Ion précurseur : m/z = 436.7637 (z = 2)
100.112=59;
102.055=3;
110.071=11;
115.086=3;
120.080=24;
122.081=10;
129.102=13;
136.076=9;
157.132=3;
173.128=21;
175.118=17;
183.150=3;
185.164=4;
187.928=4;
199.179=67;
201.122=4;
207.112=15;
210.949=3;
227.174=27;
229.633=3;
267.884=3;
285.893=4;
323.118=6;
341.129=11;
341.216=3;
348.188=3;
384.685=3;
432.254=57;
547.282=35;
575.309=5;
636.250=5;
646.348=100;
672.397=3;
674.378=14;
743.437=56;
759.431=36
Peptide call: ILVDSGIR
P(correct): 0.99
Modified residues: none; Chemical formula: C38H69N11O12; Calculated mass: 871.5127 Da; Precursor error: +0.1 ppm; Explained intensity: 52%; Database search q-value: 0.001; Source protein: L-lactate dehydrogenase (lldD, Q9KKW6); Location: 303-310; Organism: Vibrio cholerae; Measured neutral mass: 871.513 Da
Peak labels: 175.118 = y1, 199.179 = a2, 227.174 = b2, 432.254 = y4, 547.282 = y5, 646.348 = y6, 759.431 = y7

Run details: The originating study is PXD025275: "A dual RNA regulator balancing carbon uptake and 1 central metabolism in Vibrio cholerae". Organism(s): Vibrio cholerae O1 biovar El Tor str. N16961. Conditions of this sample: material: cell lysate immunoprecipitate; genotype: wild type with SPA-tagged vcdP over-expression plasmid; treatment: anti-FLAG pull-down; medium: LB; time: mid-log phase. Digestion: trypsin. Instrument: Q Exactive Plus, HCD.